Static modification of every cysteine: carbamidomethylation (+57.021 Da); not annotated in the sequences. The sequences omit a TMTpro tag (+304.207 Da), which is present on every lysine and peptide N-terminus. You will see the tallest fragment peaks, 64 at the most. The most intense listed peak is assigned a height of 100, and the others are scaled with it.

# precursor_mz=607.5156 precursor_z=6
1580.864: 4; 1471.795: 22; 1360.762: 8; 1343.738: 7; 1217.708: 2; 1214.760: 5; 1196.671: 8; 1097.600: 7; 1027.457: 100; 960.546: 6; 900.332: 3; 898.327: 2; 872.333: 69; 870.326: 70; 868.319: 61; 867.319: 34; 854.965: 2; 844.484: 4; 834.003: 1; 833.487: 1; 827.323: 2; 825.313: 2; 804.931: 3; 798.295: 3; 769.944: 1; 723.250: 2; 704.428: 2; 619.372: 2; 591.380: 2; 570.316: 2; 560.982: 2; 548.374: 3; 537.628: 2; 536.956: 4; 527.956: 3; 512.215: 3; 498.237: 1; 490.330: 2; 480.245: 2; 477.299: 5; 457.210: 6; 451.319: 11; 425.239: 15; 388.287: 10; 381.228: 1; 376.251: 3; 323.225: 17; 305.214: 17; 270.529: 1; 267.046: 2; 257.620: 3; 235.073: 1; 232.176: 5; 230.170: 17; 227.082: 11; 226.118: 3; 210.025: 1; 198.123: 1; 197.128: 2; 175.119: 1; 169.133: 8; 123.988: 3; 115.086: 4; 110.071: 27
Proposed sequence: ATVQGAQHVFQHVVPQEGKPVTNQK (confidence 0.90)
Modifications: only the fixed ones | Chemical formula: C144[13C]21H266N40[15N]6O45 | Explained intensity: 19% | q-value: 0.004
Fragment assignments: immonium H 110.071, tag ion 305.214, b1 376.251, y1 451.319, b2 477.299, b12³⁺ 536.956, a3 548.374, b4 704.428, b12²⁺ 804.931, b7 960.546, b8 1097.600, b9 1196.671, b10 1343.738, b11 1471.795

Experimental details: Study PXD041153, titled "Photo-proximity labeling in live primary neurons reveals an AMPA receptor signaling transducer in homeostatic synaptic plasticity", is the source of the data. Material from Rattus norvegicus was analysed. Sample conditions: material: primary neurons. Proteins were subjected to digestion with trypsin. Instrument | Orbitrap Exploris 480. The software merged each recognised isotope cluster into one peak at charge 1.